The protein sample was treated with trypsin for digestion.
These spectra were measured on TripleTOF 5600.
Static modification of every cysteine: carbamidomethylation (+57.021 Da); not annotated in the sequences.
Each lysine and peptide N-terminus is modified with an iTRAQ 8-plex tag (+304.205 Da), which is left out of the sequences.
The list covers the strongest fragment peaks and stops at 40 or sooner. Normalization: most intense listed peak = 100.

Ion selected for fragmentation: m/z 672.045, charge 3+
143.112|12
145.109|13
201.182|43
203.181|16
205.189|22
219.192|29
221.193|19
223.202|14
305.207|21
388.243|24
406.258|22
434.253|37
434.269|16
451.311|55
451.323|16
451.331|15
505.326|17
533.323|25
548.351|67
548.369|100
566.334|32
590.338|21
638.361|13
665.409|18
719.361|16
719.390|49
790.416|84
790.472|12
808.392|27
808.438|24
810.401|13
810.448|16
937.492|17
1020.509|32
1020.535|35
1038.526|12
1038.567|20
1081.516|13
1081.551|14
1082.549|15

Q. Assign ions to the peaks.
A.
m/z 451.323: y1 +K
m/z 548.369: y2 +P
m/z 434.253: b1 +E
m/z 533.323: b2 +V
m/z 590.338: b3 +G
m/z 719.390: b4 +E
m/z 790.416: b5 +A
m/z 937.492: b6 +F
m/z 1038.526: b7 +T
m/z 1020.535: b7-18
m/z 406.258: a1
m/z 505.326: a2

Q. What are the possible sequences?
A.
- EVGEAFTILSDPK: 99%

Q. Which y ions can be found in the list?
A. y1 and y2.

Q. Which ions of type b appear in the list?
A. b1, b2, b3, b4, b5, b6 and b7.